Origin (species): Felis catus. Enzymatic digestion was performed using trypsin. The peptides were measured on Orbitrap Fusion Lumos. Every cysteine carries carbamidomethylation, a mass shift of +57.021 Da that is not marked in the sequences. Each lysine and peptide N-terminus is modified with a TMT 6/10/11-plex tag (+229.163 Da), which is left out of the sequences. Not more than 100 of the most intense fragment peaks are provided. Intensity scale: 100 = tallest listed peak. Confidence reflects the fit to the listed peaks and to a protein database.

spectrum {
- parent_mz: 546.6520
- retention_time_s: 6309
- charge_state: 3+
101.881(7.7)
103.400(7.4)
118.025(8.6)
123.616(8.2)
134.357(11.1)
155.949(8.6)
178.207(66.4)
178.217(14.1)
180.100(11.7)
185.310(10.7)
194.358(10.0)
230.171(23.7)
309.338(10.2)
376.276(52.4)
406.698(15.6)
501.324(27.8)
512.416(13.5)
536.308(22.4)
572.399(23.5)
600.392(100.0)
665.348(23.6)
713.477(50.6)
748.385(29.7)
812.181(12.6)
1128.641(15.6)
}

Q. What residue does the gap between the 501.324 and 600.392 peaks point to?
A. With a residue mass of 99.068, valine (V) matches the gap of 99.068.

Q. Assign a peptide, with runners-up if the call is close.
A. TLGVIIM[+15.9949]ECK (99%)

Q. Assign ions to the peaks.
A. cleaved tag = 230.171 | y1 = 376.276 | y4^2+ = 406.698 | b3 = 501.324 | y2 = 536.308 | a4 = 572.399 | b4 = 600.392 | y3 = 665.348 | b5 = 713.477 | y4-CH4SO = 748.385

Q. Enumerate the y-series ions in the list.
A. y1, y2, y3 and y4.

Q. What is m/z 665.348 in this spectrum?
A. m/z 665.348 is due to y3, that is, the last 3 residues (ECK), charge 1+.